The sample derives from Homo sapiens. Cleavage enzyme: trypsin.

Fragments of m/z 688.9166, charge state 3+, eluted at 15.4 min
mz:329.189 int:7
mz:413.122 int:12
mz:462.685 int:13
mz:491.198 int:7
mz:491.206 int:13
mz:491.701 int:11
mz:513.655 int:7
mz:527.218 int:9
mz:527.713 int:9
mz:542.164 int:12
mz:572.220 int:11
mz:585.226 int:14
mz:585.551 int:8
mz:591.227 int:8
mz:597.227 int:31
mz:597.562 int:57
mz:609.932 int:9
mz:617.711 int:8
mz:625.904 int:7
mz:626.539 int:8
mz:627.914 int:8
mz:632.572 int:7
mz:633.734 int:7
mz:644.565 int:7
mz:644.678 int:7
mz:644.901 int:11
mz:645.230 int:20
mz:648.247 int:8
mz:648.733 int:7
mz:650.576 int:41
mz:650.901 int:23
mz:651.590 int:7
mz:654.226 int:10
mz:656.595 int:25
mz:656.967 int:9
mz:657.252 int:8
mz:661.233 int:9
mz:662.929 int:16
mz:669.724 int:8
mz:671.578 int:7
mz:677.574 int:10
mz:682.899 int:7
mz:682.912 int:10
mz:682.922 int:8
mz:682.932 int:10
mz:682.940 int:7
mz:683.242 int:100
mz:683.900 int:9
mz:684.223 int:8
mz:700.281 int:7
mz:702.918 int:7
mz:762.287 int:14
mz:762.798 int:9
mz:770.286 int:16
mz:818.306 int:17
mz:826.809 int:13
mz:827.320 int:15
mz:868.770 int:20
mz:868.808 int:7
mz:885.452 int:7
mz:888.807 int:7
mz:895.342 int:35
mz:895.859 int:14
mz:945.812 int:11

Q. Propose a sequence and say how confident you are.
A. DC[+57.0215]HEEVY[+79.9663]AGSHQY[+79.9663]PGR [98%]

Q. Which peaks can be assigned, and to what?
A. 597.562: y(14) 3+ 13C, 895.342: y(14) 2+, 597.227: y(14) 3+, 868.770: b(13) 2+, 818.306: y(13)-NH3 2+, 770.286: b(6), 762.287: y(12) 2+, 826.809: y(13) 2+, 462.685: y(7) 2+, 413.122: b(3), 542.164: b(4), 572.220: y(4), 945.812: b(15) 2+, 682.912: precursor-H2O 3+, 700.281: y(5), 491.198: y(8) 2+, 329.189: y(3)